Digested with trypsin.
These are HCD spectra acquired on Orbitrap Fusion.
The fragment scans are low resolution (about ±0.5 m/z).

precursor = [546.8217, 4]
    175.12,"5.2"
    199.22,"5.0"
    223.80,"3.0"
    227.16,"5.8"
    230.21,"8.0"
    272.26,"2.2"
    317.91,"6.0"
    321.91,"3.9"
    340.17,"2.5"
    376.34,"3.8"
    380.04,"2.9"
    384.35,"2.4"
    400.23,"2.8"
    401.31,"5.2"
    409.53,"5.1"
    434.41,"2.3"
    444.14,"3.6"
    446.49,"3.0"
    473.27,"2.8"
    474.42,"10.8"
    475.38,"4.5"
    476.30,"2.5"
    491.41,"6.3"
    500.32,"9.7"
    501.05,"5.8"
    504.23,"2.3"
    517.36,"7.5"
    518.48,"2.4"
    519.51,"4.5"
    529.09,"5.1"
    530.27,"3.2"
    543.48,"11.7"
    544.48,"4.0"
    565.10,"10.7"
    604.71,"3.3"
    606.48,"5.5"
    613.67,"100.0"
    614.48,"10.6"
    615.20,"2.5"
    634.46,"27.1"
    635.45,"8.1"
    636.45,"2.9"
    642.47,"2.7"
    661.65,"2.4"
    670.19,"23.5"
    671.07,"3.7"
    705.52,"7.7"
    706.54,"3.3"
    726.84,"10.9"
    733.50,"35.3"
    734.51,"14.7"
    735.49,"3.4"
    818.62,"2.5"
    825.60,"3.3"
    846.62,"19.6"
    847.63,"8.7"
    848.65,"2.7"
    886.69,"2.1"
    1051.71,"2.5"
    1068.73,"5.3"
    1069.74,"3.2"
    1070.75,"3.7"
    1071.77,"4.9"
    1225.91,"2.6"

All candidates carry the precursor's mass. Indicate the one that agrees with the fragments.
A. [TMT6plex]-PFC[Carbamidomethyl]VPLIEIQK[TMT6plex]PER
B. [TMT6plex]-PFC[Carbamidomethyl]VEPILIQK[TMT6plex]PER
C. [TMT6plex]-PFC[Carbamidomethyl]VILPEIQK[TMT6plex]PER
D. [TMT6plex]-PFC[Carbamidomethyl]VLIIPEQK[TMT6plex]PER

C fits best. Matches among the b and y ions: 12 for A, 15 for B, 18 for C and 16 for D.

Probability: 99%
Annotation:
* 613.67 = y8++
* 733.50 = b4
* 634.46 = b3
* 670.19 = y9++
* 846.62 = b5
* 734.51 = b4 isotope
* 726.84 = y10++
* 474.42 = b2
* 565.10 = y7++
* 500.32 = y6++
* 847.63 = b5 isotope
* 635.45 = b3 isotope
* 606.48 = a3
* 401.31 = y3
* 529.09 = b7++
* 475.38 = b2 isotope
* 446.49 = a2
* 1225.91 = y8
* 818.62 = a5
* 886.69 = y5